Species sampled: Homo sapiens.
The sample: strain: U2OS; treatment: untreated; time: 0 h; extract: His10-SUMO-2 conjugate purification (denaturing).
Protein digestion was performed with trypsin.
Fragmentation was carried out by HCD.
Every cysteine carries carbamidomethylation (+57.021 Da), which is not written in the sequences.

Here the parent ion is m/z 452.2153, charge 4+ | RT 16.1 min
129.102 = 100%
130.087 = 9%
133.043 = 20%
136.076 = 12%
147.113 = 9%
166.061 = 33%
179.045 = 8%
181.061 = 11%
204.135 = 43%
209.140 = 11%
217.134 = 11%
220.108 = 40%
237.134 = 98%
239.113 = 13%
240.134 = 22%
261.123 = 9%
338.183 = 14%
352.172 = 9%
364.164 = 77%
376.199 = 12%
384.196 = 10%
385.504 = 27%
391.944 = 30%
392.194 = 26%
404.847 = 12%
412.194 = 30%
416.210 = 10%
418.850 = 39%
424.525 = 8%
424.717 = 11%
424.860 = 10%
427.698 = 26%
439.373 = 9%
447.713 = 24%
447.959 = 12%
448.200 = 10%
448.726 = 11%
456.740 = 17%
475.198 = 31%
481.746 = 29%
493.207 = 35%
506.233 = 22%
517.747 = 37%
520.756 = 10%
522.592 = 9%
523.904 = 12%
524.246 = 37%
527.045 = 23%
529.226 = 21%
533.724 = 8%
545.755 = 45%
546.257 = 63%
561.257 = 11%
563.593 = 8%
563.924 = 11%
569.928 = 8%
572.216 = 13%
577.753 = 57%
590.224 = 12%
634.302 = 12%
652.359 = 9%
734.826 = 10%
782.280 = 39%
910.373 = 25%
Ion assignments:
- y1 +K, 147.11
- y2 +G, 204.14
- y3 +C, 364.16
- y4 +E, 493.21
- y6 +CE, 782.28
- y7 +K, 910.37
- y8++ +F, 529.23
- y9++ +P, 577.75
- y9+++, 385.50
- y12++ +GEK, 734.83
- y13+++ +T, 523.90
- b2 +VH, 237.13
- b3 +T, 338.18
- b5 +GE, 524.25
- y1-H2O, 129.10
- y1-NH3, 130.09
- y4-H2O, 475.20
- b5-H2O, 506.23
- a2, 209.14
- precursor-H2O++++, 447.71
- precursor-NH3++++, 447.96
- internal HT, 239.11
- internal TGEK, 416.21
- imm. C(cam), 133.04
Ranked matches:
1. VHTGEKPFKCEECGK (prob. 0.85)
Calculated monoisotopic mass: 1804.8236 Da
Precursor mass error: +4.7 ppm
Intensity explained: 51%
Bond coverage: 11 of 14
Order not fixed by the main ion series: V1-H2, G4-E5, C10-E11